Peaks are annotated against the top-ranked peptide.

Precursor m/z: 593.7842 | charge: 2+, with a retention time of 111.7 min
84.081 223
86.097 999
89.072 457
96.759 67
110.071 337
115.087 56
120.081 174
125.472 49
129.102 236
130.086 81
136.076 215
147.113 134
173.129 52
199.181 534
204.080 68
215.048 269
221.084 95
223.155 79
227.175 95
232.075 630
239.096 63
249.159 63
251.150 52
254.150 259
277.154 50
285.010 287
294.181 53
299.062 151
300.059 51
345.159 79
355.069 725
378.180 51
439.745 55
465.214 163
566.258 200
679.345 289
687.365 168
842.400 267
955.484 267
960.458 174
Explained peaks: y1 at 147.113; y3 at 378.180; y4 at 465.214; y5 at 566.258; y6 at 679.345; y7 at 842.400; y8 at 955.484; b2 at 232.075; b3 at 345.159; y1-H2O at 129.102; y1-NH3 at 130.086; a2 at 204.080; internal-LY-CO at 249.159; internal-LY at 277.154; imm K-NH3 at 84.081; imm L/I at 86.097; imm Y at 136.076
Candidates:
1. AC[Carbamidomethyl]LYLTSC[Carbamidomethyl]AK (near certain, 99%)
Chemical formula: C50H83N13O16S2 | Monoisotopic mass: 1185.5522 Da | Precursor error: +1.4 ppm | Matched intensity: 48% | Bond coverage: 7 of 9 | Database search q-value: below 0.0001 | Source protein: 26S proteasome non-ATPase regulatory subunit 2 (TRIADDRAFT_36957, B3RL38) | Position in protein: 175-184 | Observed mass: 1185.554 Da | Stretches of unproven order: A1-C2, C8-A9

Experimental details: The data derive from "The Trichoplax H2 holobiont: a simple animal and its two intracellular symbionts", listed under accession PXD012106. Species sampled: Trichoplax sp. H2. Conditions of this sample: material: whole animals. Protease for the digest: trypsin. Note that the data were acquired on Q Exactive with HCD fragmentation.